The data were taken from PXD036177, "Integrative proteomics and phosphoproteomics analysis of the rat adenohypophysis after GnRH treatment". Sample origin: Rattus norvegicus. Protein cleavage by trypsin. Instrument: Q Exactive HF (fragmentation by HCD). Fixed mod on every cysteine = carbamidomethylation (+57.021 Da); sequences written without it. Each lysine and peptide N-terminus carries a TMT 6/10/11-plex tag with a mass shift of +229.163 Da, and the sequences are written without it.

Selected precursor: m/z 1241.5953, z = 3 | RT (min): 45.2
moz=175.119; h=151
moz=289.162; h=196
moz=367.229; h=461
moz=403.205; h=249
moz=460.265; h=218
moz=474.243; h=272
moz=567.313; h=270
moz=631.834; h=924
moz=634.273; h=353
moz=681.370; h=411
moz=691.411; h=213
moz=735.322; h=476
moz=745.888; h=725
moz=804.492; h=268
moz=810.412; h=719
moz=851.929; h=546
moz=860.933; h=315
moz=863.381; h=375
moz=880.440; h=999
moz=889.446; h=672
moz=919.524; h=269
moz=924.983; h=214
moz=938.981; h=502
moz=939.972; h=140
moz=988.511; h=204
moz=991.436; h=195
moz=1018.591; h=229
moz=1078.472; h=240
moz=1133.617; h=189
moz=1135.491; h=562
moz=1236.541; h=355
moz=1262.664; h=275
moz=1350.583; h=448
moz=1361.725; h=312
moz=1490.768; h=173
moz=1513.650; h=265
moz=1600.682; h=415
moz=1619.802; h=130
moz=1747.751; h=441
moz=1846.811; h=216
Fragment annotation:
175.119 y1
289.162 y2
403.205 y3
474.243 y4
634.273 y5
735.322 y6
863.381 y7
991.436 y8
1078.472 y9
1135.491 y10
1236.541 y11
1350.583 y12
1513.650 y13
1600.682 y14
1747.751 y15
1846.811 y16
367.229 b1
691.411 b4
804.492 b5
919.524 b6
460.265 b6²⁺
1018.591 b7
1133.617 b8
567.313 b8²⁺
1262.664 b9
631.834 b9²⁺
1361.725 b10
681.370 b10²⁺
1490.768 b11
745.888 b11²⁺
1619.802 b12
810.412 b12²⁺
860.933 b13²⁺
889.446 b14²⁺
938.981 b15²⁺
988.511 b16²⁺
851.929 b13-H2O²⁺
880.440 b14-H2O²⁺
Shortlist:
  HPQVIDVDEVEETGVVFSYNTGSQQTCANNR (confident)
Elemental formula: C154[13C]4H245N44[15N]O57S | Mass error: +4.3 ppm | Matched intensity: 98% | Bond coverage: 28 of 30 | Measured neutral mass: 3721.764 Da | Residues the ladder does not order: P2-V4